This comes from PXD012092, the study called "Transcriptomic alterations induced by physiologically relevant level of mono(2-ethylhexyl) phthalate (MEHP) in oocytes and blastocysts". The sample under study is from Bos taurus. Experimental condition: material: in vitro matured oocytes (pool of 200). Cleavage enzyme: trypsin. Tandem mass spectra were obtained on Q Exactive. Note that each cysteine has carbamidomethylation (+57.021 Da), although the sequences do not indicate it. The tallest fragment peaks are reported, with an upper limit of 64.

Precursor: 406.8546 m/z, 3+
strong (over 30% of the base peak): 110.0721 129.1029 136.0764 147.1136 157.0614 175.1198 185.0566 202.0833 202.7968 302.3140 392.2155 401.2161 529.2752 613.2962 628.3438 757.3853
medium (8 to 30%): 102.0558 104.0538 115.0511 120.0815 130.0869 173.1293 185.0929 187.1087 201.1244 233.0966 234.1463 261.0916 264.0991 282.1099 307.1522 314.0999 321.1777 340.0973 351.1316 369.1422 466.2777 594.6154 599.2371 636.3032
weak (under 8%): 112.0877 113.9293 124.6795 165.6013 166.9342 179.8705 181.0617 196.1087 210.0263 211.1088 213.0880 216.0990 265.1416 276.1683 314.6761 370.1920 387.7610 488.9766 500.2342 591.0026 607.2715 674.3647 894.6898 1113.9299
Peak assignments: [(147.1136, "y1"), (234.1463, "y2"), (321.1777, "y3"), (392.2155, "y4"), (529.2752, "y5"), (265.1416, "y5++"), (628.3438, "y6"), (314.6761, "y6++"), (757.3853, "y7"), (202.0833, "b2"), (129.1029, "y1-H2O"), (130.0869, "y1-NH3"), (370.1920, "y7-H2O++"), (500.2342, "y9-H2O++"), (185.0566, "b2-NH3"), (314.0999, "b3-NH3"), (102.0558, "imm E"), (104.0538, "imm M"), (110.0721, "imm H")]
Sequence: SNEMEVHASSK
Match confidence: firm
Mods: none
Precursor error: +6.0 ppm
Matched intensity: 41%
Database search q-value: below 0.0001
Protein match: Phosphatase and actin regulator (PHACTR3, A0AAA9TI87)
Location: 561-571
Species: Bos taurus
Order taken from the database: S1-N2, E3-M4